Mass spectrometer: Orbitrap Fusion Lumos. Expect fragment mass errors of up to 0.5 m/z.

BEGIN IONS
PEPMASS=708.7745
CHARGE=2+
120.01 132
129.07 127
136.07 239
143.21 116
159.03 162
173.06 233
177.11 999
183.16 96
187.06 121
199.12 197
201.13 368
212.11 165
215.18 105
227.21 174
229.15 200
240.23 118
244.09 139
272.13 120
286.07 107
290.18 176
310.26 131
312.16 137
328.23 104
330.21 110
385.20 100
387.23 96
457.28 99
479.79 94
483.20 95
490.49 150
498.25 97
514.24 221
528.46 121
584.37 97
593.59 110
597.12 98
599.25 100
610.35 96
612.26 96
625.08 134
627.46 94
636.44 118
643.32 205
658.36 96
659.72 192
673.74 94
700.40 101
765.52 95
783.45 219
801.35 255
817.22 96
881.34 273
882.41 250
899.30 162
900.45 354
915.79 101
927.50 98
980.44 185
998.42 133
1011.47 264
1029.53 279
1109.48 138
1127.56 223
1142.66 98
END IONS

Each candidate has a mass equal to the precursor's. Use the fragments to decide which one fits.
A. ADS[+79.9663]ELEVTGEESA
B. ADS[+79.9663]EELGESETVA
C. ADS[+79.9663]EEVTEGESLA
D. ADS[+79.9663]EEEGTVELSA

D, that is, ADS[+79.9663]EEEGTVELSA. The matched b and y ions number 4 for A, 6 for B, 6 for C and 8 for D.

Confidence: 0.99
Ions assigned:
177.11: y(2)
290.18: y(3)
187.06: b(2)
483.20: b(4)
612.26: b(5)
899.30: b(8)
998.42: b(9)
1127.56: b(10)
658.36: y(7)-18
385.20: b(4)-98
514.24: b(5)-98
643.32: b(6)-98
801.35: b(8)-98
881.34: b(8)-18
900.45: b(9)-98
980.44: b(9)-18
1029.53: b(10)-98
1109.48: b(10)-18
1142.66: b(11)-98
159.03: a(2) or y(2)-18